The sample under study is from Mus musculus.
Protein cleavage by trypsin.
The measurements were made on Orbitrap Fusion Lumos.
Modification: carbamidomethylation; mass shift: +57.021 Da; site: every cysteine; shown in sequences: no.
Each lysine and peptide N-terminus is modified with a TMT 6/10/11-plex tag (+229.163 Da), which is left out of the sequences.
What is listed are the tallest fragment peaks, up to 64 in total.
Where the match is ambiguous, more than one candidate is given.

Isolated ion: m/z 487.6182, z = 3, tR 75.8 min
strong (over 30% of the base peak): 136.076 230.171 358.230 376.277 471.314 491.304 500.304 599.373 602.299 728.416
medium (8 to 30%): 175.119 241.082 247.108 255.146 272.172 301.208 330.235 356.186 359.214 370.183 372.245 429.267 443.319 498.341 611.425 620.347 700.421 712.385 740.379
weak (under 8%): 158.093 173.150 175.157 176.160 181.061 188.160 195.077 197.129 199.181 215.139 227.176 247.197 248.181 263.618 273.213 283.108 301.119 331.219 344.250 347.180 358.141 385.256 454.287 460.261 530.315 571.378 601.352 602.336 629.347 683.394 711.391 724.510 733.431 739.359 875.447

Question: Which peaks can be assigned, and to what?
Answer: 358.23 = b1+, 230.17 = cleaved tag, 471.31 = b2+, 376.28 = y1+, 599.37 = b3+, 491.30 = y2+, 728.42 = b4+, 620.35 = y3+, 330.24 = a1+, 443.32 = a2+, 700.42 = a4+, 602.34 = y3-H2O+, 571.38 = a3+, 733.43 = y4+, 454.29 = b2-NH3+, 711.39 = b4-NH3+

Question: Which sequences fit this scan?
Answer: QLQELEDK
Est. probability: 99%
Next best: none found
Probably mixed in: EQDHIIIIPR/3 at m/z 488.29, with 175.12 = y1+, 272.17 = y2+, 385.26 = y3+, 498.34 = y4+, 602.30 = b3+, 611.43 = y5+, 724.51 = y6+, 739.36 = b4+